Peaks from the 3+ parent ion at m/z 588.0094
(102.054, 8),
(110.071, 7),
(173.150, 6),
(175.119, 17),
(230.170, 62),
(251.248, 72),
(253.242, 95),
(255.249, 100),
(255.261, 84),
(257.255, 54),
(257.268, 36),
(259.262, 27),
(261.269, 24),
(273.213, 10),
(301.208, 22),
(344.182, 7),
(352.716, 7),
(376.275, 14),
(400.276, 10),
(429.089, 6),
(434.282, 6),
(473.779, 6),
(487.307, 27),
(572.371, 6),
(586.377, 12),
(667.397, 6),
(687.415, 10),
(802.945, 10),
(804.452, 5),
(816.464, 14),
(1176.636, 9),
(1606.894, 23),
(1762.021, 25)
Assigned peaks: Imm-E = 102.054, y1 = 175.119, whole tag = 230.170, a1 = 273.213, b1 = 301.208, y4++ = 352.716, b2 = 400.276, y6++ = 473.779, b3 = 487.307, y3-NH3 = 572.371, b4 = 586.377, b6 = 816.464, y8 = 1176.636
Sequences that fit: {"[+229.1629]-AVSVTELEDGK[+229.1629]R": "near certain"}
Formula: C70[13C]8H134N18[15N]2O25
Calculated monoisotopic mass: 1761.0038 Da
Error: +1.5 ppm
Share of listed intensity explained: 25%
Observed mass: 1761.006 Da
Residues the ladder does not order: T5-E6, L7-E8, D9-K11

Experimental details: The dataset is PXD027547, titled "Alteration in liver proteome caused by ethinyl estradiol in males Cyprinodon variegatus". Organism(s): Cyprinodon variegatus. Experimental condition: run type: fraction series; material: liver; sex: male; TMT mix: 5 ethinyl estradiol 100 ng/L pools and 5 solvent control (DMSO) pools; time: 7 days exposure. The peptides come from proteins digested with trypsin. Spectrometer: LTQ Orbitrap Elite.